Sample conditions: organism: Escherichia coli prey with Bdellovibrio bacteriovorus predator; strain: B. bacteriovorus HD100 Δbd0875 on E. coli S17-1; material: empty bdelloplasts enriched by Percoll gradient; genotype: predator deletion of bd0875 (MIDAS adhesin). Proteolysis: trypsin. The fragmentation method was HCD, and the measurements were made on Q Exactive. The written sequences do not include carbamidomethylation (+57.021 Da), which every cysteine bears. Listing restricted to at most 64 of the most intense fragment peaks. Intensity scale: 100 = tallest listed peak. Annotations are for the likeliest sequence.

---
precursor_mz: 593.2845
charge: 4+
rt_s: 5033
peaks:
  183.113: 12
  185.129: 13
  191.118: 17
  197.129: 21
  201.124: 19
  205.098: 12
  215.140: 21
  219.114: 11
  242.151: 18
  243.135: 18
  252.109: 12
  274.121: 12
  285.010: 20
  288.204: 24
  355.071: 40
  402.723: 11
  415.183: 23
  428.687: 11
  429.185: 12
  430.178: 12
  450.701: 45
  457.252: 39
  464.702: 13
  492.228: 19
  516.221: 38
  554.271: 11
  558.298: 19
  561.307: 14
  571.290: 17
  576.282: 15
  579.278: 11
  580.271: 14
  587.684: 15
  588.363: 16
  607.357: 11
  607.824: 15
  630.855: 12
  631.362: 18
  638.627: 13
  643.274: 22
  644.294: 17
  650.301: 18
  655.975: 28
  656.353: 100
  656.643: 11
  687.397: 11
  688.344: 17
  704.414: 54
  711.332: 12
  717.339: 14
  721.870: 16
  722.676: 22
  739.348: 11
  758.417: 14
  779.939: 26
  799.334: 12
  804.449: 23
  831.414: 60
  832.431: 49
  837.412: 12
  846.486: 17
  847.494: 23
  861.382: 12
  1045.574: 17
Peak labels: 457.252 -> y4, 571.290 -> y5 +N, 831.414 -> y7 +PY, 558.298 -> y9(2+) +QR, 607.824 -> y10(2+) +V, 656.353 -> y11(2+) +P, 721.870 -> y12(2+) +M, 655.975 -> y16(3+), 722.676 -> y18(3+) +SI, 205.098 -> b2 +GF, 554.271 -> y5-17, 717.339 -> y6-17, 274.121 -> b3-18
Rank 1: GFSIDLWAMPVQRPYNPNAR with a calcium ion in place of two protons (+37.947 Da) (unlocalised)
Reliability: 40%
Other candidates: nothing close
Measured neutral mass: 2369.109 Da